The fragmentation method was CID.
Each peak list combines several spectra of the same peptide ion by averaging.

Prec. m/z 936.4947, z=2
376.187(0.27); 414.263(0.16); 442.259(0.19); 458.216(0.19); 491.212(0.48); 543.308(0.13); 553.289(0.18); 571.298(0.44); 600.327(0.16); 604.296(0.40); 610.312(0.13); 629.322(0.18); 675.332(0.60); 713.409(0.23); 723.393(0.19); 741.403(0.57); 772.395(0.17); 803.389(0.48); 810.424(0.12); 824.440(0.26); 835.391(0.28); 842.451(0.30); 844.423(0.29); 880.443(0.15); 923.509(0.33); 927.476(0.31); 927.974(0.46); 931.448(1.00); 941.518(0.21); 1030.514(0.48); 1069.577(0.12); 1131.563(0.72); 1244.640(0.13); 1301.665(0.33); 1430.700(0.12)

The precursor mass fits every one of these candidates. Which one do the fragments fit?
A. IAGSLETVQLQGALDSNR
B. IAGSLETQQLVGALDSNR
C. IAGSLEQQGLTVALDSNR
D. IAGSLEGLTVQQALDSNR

Best fit: D
In terms of matched b and y ions, the counts are 10 for A, 10 for B, 10 for C and 19 for D.

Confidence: secure
Ion assignments:
| m/z | ion |
|---|---|
| 376.187 | y3 |
| 491.212 | y4 |
| 604.296 | y5 |
| 675.332 | y6 |
| 803.389 | y7 |
| 931.448 | y8 |
| 1030.514 | y9 |
| 1131.563 | y10 |
| 1244.640 | y11 |
| 1301.665 | y12 |
| 1430.700 | y13 |
| 772.395 | y14++ |
| 844.423 | y16++ |
| 442.259 | b5 |
| 571.298 | b6 |
| 741.403 | b8 |
| 842.451 | b9 |
| 941.518 | b10 |
| 1069.577 | b11 |
| 553.289 | b6-H2O |
| 610.312 | b7-H2O |
| 723.393 | b8-H2O |
| 824.440 | b9-H2O |
| 923.509 | b10-H2O |
| 414.263 | a5 |
| 543.308 | a6 |
| 713.409 | a8 |
| 927.476 | precursor-H2O++ |
| 927.974 | precursor-NH3++ |